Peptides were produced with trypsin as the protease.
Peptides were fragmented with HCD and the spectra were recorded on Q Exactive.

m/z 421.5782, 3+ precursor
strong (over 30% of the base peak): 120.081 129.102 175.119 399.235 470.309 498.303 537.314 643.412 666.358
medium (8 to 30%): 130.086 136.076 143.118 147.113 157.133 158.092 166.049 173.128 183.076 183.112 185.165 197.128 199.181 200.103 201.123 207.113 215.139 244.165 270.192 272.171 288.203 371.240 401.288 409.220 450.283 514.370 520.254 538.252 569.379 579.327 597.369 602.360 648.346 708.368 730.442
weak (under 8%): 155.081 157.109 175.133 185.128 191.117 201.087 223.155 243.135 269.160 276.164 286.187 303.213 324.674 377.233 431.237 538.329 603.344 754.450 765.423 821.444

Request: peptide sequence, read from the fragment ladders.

Neutral mass 1261.713 Da (precursor m/z 421.5782, 3+).

y ions, from the C-terminus, starting at water plus a proton (19.018):
y1 147.113: +128.095 = K
y2 303.213: +156.100 = R
y3 450.283: +147.070 = F
y4 537.314: +87.031 = S
y5 666.358: +129.044 = E
y6 765.423: +99.065 = V
Delta (MH+ - last y): 497.30 = a gap that this step does not resolve

In the b series, reading runs from the N-terminus and begins at a proton (1.007):
b2 270.192: +269.185 = a mass that would fit L/I + R
b3 399.235: +129.043 = E
b4 498.303: +99.068 = V
b5 597.369: +99.066 = V

So far the sequence reads [269.185]EVVESFRK, with masses in place of the unread parts.

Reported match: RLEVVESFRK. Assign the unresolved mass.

RL accounts for the 269.185 gap (calc. 269.185).
Its calculated mass is 1261.714 Da, and the precursor gives 1261.713.

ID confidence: 99%
Labelled peaks: 120.081: imm(F) | 129.102: y1-18 | 130.086: y1-17 | 147.113: y1 | 191.117: b3-18(2+) | 215.139: int LE-28 | 243.135: int LE | 269.160: y4(2+) | 270.192: b2 | 286.187: y2-17 | 303.213: y2 | 324.674: y5-18(2+) | 371.240: a3 | 399.235: b3 | 450.283: y3 | 470.309: a4 | 498.303: b4 | 520.254: int ESFR | 537.314: y4 | 569.379: a5 | 597.369: b5 | 648.346: y5-18 | 666.358: y5 | 765.423: y6